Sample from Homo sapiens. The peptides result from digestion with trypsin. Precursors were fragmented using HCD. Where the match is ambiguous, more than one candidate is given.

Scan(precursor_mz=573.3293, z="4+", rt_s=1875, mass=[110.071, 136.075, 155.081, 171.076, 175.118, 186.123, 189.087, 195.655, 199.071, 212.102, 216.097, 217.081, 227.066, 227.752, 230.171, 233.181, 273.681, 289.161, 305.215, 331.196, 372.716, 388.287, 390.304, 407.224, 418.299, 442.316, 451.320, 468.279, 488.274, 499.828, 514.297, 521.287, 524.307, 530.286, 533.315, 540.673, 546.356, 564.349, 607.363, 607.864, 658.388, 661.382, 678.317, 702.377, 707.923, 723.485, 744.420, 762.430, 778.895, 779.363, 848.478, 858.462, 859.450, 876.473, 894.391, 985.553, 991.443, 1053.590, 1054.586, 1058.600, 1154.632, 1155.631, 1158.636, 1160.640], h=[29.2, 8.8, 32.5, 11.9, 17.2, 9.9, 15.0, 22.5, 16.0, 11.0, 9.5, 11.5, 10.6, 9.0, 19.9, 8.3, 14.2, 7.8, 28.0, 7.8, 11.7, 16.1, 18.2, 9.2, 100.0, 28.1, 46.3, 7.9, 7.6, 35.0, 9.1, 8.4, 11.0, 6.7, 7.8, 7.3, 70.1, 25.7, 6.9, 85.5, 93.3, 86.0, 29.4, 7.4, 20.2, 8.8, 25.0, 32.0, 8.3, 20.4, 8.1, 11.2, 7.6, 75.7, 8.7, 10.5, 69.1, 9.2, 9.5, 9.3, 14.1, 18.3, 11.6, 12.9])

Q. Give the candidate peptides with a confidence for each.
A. {"[TMTpro]-IQDTNVTSEDK[TMTpro]K[TMTpro]": "99%"}

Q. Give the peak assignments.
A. internal-TS-18 (171.076) | internal-TS (189.087) | internal-DT-18 (199.071) | internal-TN (216.097) | internal-DT (217.081) | tag ion (305.215) | a1 (390.304) | b1 (418.299) | y2(2+) (442.316) | y1 (451.320) | y3(2+) (499.828) | b2 (546.356) | y4(2+) (564.349) | y5(2+) (607.864) | y6(2+) (658.388) | b3 (661.382) | y7(2+) (707.923) | b4-18 (744.420) | b4 (762.430) | a5 (848.478) | b5-18 (858.462) | b5-17 (859.450) | b5 (876.473)